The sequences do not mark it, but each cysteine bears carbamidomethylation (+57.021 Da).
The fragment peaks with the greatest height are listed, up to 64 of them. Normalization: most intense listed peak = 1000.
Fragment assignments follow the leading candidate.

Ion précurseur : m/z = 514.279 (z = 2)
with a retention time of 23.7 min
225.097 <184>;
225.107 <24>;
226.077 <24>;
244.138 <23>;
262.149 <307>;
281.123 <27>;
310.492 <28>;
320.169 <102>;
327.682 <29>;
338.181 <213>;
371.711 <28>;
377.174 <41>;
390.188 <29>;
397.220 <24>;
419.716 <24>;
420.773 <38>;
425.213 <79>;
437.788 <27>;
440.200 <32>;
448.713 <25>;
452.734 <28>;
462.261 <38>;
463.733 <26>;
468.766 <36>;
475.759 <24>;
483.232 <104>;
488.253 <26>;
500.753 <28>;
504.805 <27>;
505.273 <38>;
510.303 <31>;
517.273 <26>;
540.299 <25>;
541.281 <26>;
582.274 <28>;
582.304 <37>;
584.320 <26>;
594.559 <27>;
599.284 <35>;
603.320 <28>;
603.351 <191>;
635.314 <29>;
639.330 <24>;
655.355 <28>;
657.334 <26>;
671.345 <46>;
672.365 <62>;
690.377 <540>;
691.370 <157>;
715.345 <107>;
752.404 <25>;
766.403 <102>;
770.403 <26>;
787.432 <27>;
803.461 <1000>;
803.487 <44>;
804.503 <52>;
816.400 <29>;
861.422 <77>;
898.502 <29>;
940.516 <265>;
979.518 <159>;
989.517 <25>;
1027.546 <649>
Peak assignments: 225.097: b2 | 244.138: y2-H2O | 262.149: y2 | 320.169: b3-H2O | 338.181: b3 | 377.174: y3 | 397.220: a4 | 425.213: b4 | 505.273: prec-H2O^2 | 603.351: y5 | 672.365: y6-H2O | 690.377: y6 | 766.403: b7 | 803.461: y7 | 940.516: y8 | 1027.546: prec
Potential peptides:
1. SHLSLIDSR (prob. 0.99)
PTMs: none; Formula: C43H74N14O15; Monoisotopic mass: 1026.5458 Da; Protein: Acyl-CoA dehydrogenase, short-chain specific (CCNA_02129, A0A0H3C889); Location: 197-205; Taxon: Caulobacter vibrioides; Measured neutral mass: 1026.543 Da

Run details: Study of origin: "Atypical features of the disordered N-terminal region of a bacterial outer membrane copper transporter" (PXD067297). The sample originates from Caulobacter vibrioides NA1000. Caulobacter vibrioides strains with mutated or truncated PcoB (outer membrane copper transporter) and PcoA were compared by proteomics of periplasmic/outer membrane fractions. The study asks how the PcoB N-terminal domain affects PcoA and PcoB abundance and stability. Experimental condition: strain: NA1000; medium: PYE. Digestion protease: trypsin. Recorded on timsTOF Pro.